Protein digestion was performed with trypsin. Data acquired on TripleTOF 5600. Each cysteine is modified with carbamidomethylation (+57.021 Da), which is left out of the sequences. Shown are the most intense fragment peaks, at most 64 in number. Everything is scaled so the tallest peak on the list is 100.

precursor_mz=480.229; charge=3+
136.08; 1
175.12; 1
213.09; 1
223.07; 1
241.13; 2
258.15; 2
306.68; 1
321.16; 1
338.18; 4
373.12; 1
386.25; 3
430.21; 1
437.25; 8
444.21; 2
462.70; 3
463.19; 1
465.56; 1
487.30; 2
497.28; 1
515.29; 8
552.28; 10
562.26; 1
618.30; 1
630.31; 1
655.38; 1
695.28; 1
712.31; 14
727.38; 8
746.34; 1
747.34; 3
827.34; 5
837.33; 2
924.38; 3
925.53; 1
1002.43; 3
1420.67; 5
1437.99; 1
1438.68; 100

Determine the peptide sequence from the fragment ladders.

The 3+ precursor at m/z 480.229 corresponds to a neutral mass of 1437.665 Da.

Starting from water plus a proton (19.018), the y series reads from the C-terminus:
y1 175.12: +156.10 = R
y2 338.18: +163.06 = Y
y3 437.25: +99.07 = V
y4 552.28: +115.03 = D
y5 712.31: +160.03 = C(+57.02)
y6 827.34: +115.03 = D
y7 924.38: +97.04 = P
Between the last y ion and the whole peptide (MH+): 514.29 = an unread stretch

With a proton (1.007) as the starting point, the b ladder from the N-terminus reads:
b2 258.15: +257.14 = a gap (could be E + K, or R + T, in either order)
b3 386.25: +128.10 = K
b4 515.29: +129.04 = E
b6 727.38: +212.09 = a gap (could be D + P, in either order)
b8 1002.43: +275.05 = a gap (could be C(+57.02) + D, in either order)
Spacing between the final b ion and MH+ minus water: 418.23 = an unread stretch

The steps fix (257.14 Da)KEPDCDVYR, where a mass stands for residues that they leave open.

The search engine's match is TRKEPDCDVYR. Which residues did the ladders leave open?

Gap 257.14 -> TR (257.149)
Peptide mass: 1437.667 Da (calculated).

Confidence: very strong, 99%
Peak labels:
| m/z | ion |
|---|---|
| 136.08 | Y immonium |
| 175.12 | y1 |
| 241.13 | b2-NH3 |
| 258.15 | b2 |
| 306.68 | b5(2+) |
| 321.16 | y2-NH3 |
| 338.18 | y2 |
| 373.12 | int PDC |
| 386.25 | b3 |
| 437.25 | y3 |
| 444.21 | b7(2+) |
| 462.70 | y7(2+) |
| 487.30 | a4 |
| 497.28 | b4-H2O |
| 515.29 | b4 |
| 552.28 | y4 |
| 695.28 | y5-NH3 |
| 712.31 | y5 |
| 727.38 | b6 |
| 827.34 | y6 |
| 924.38 | y7 |
| 1002.43 | b8 |
| 1438.68 | precursor |